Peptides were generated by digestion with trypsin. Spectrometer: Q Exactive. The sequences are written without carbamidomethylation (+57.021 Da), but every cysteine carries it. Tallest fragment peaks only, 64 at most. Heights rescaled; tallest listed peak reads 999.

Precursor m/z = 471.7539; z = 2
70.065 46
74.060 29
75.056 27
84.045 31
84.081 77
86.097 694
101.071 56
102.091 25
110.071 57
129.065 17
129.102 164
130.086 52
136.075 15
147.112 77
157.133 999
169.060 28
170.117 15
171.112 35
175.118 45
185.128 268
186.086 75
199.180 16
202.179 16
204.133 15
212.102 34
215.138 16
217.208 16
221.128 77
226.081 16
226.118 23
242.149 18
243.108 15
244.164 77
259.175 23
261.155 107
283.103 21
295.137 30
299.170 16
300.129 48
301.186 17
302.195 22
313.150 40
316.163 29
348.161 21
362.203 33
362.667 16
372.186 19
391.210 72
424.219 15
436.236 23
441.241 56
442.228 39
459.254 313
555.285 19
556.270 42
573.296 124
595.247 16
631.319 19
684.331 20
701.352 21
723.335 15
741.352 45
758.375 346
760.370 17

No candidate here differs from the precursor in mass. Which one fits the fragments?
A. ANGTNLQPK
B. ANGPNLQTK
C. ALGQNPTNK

ALGQNPTNK, option C. Matching b and y ions: 5 for A, 4 for B and 10 for C.

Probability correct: 0.99
Annotation: y1 147.112; y2 261.155; y3 362.203; y4 459.254; y5 573.296; y6 701.352; y7 758.375; y8++ 436.236; b2 185.128; b3 242.149; y1-H2O 129.102; y1-NH3 130.086; y4-H2O 441.241; y4-NH3 442.228; y4-H2O++ 221.128; y5-H2O 555.285; y5-NH3 556.270; y6-NH3 684.331; y7-NH3 741.352; a2 157.133; int LG 171.112; int GQ 186.086; int NP 212.102; int QN 243.108; int NPT-H2O 295.137; int LGQ 299.170; int GQN 300.129; int NPT 313.150; imm P 70.065; imm T 74.060; imm Q-NH3 84.045; imm K-NH3 84.081; imm L/I 86.097; imm Q 101.071